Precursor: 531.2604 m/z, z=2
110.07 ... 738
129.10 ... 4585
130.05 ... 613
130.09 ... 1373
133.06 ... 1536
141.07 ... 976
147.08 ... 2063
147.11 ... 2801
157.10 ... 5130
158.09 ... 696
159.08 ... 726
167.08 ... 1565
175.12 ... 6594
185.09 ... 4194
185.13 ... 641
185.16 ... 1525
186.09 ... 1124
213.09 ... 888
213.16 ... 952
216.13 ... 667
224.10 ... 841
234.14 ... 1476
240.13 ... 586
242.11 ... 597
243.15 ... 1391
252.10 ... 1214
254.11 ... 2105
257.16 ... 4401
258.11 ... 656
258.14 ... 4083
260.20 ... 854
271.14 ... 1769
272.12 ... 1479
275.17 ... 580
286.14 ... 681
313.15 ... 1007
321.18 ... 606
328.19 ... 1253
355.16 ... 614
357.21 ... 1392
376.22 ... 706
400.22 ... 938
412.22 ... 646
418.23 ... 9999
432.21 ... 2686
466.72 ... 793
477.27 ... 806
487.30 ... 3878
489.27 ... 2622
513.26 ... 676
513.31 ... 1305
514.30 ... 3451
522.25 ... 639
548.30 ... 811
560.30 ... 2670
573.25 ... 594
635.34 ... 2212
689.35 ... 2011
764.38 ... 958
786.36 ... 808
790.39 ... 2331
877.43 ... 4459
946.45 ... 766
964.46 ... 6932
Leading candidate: PSSTEAAPSSK
Confidence: 99%
Formula: C43H72N12O19
Precursor error: +2.4 ppm
Bond coverage: 10 of 10
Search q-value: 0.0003
From protein: Brain acid soluble protein 1 (BASP1, P80724)
Measured neutral mass: 1060.506 Da
Order not shown by the fragments: none
Fragment annotation:
  418.23 y4
  964.46 y10
  157.10 a2
  129.10 y1-H2O
  877.43 y9
  185.09 b2
  147.11 y1
  560.30 y6
  489.27 y5
  790.39 y8
  254.11 b3-H2O
  689.35 y7
  167.08 b2-H2O
  272.12 b3
  234.14 y2
  130.09 y1-NH3
  400.22 y4-H2O
  946.45 y10-H2O
  216.13 y2-H2O
  522.25 parent-H2O^2
  355.16 b4-H2O
  321.18 y3
  573.25 b6
  240.13 int. AAP

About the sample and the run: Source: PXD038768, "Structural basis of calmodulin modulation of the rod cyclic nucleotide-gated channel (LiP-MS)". The specimen is from Bos taurus. The sample: material: rod outer segment membranes. Digestion: trypsin. For these measurements the instrument was Orbitrap Exploris 480 and fragmentation was done by HCD.